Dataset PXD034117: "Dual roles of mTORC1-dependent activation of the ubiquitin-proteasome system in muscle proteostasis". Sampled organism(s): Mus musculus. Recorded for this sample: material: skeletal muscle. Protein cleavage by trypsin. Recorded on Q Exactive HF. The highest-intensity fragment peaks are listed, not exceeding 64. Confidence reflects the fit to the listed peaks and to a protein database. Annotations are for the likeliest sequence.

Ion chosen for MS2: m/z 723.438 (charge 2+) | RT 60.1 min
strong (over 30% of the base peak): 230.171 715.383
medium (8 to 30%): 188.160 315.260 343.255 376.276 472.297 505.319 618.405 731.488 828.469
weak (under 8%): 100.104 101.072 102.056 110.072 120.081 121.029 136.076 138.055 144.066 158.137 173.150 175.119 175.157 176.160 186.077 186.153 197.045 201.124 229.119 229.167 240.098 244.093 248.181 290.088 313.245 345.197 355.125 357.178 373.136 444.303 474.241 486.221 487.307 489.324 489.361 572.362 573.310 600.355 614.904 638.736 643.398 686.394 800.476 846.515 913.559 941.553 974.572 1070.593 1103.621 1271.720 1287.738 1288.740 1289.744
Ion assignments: 376.28 [y_1 +K(+229.16)], 505.32 [y_2 +E], 618.41 [y_3 +L], 731.49 [y_4 +L], 846.52 [y_5 +D], 974.57 [y_6 +Q], 1103.62 [y_7 +E], 343.26 [b_1 +(+229.16)-I], 472.30 [b_2 +E], 600.36 [b_3 +Q], 715.38 [b_4 +D], 828.47 [b_5 +L], 941.55 [b_6 +L], 1070.59 [b_7 +E], 487.31 [y_2-H2O], 315.26 [a_1], 444.30 [a_2], 572.36 [a_3], 800.48 [a_5], 913.56 [a_6], 201.12 [internal DL-CO], 229.12 [internal DL], 244.09 [internal QD], 355.13 [internal EQD-H2O], 357.18 [internal QDL], 373.14 [internal EQD], 486.22 [internal EQDL], 101.07 [Imm-Q], 102.06 [Imm-E], 230.17 [tag ion]
Possible identities:
#1 (+229.16)-IEQDLLEK(+229.16) (very high)
Calculated monoisotopic mass: 1444.8543 Da
Intensity explained: 76%
Cleavages seen: 7 of 7
Residues the ladder does not order: none